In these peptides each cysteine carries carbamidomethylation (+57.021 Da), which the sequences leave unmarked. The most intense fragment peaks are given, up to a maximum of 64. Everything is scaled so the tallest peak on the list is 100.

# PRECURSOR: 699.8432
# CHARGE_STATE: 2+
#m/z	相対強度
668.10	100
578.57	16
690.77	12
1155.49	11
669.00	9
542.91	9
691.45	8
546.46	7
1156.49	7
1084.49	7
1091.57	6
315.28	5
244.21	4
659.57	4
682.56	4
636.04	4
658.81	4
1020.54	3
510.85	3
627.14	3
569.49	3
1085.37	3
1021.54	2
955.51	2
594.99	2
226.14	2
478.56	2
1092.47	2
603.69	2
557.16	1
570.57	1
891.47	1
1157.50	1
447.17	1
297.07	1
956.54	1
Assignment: ASRPSAM(+15.99)THEAPK, almost certain, 99%
Precursor mass error: -0.2 ppm
Bond coverage: 3 of 12
Protein: RBBP8 N-terminal-like protein (RBBP8NL, Q8NC74)
Residues: 269-281
Measured neutral mass: 1397.672 Da
Order not shown by the fragments: A1-M7, T8-H9, E10-A11, P12-K13
What each peak is: y2 at 244.21, y10^2+ or b10^2+ at 542.91, b11^2+ at 578.57, y6 at 682.56, precursor-H2O^2+ at 690.77, b9 at 955.51, b9 isotope at 956.54, b11 at 1155.49, b11 isotope at 1156.49

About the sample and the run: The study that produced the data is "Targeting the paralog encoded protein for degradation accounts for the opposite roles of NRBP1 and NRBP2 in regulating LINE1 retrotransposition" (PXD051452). Organism of origin: Homo sapiens. The study asks how the paralogous pseudokinases NRBP1 and NRBP2 regulate LINE1 retrotransposition. Endogenous NRBP1/2 was immunoprecipitated from MCF-7 cells with an antibody recognising both proteins and compared with a normal rabbit IgG control, in three replicates, to define the interactome. Conditions of this sample: strain: MCF-7; material: cells; extract: immunoprecipitate, in-gel trypsin digest. Enzyme used for proteolysis: trypsin. Low-resolution MS/MS; allow 0.5 m/z on fragment masses.